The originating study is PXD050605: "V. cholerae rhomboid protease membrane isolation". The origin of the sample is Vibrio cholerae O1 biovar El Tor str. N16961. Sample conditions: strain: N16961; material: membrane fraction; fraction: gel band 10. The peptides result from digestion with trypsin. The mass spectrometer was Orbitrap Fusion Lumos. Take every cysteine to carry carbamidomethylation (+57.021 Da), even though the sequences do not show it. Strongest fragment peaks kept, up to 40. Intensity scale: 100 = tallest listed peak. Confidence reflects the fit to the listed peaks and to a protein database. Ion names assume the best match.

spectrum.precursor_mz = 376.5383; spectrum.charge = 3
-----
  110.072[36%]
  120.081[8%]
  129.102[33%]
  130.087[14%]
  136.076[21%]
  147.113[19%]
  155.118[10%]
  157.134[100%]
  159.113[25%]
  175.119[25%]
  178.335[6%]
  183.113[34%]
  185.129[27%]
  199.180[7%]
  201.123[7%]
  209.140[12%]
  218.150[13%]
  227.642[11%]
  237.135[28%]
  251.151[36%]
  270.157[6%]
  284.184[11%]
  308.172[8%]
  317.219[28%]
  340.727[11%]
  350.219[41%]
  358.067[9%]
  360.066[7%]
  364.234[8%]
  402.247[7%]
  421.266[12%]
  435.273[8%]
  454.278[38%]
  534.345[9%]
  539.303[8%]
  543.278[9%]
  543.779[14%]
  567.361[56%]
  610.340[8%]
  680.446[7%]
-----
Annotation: 175.12 [y1 +R], 402.25 [y3 +QV], 539.30 [y4 +H], 270.16 [y4^2], 610.34 [y5 +A], 183.11 [b2-CH4SO], 110.07 [immonium H]
Candidates, best first:
- M(ox)VASLAHQVR (confidence 75%)
Precursor neutral mass: 1126.593 Da
Further peaks fit a co-eluting peptide: ALLHVAK, 2+, precursor 376.24. Ions: 147.11 [y1], 185.13 [b2], 218.15 [y2], 317.22 [y3], 435.27 [b4], 454.28 [y4], 567.36 [y5], 680.45 [y6]